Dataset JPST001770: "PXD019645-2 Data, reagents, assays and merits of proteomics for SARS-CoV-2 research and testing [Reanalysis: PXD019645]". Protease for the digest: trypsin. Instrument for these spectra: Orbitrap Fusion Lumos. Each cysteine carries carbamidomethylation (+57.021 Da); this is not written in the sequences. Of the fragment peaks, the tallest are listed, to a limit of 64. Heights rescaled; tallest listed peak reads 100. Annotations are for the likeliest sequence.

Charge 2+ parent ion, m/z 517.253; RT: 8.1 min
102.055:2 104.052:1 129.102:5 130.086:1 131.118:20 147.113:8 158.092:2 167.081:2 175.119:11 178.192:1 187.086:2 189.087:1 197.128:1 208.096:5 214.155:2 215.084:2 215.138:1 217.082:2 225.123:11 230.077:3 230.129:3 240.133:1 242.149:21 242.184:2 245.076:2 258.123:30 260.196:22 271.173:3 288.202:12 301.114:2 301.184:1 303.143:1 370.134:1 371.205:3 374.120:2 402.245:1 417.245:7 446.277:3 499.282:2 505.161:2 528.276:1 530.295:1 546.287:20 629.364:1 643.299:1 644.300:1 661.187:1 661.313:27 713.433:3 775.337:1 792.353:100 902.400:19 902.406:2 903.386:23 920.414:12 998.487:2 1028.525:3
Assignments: y1 at 175.119, y2 at 288.202, y3 at 417.245, y4 at 546.287, y5 at 661.313, y6 at 792.353, y7 at 920.414, b2 at 242.149, y1-17 at 158.092, y2-17 at 271.173, y4-18 at 528.276, y5-18 at 643.299, y7-18 at 902.406, y7-17 at 903.386, b2-17 at 225.123, a2 at 214.155, DE-28 internal at 217.082, DE internal at 245.076, DEE internal at 374.120, MDEE internal at 505.161, E immonium at 102.055, M immonium at 104.052
Sequence: LQMDEELR - confident
Molecular formula: C42H72N12O16S | Calculated monoisotopic mass: 1032.4910 Da | Explained intensity: 62% | Cleavages seen: 7 of 7 | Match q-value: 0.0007 | Precursor neutral mass: 1032.491 Da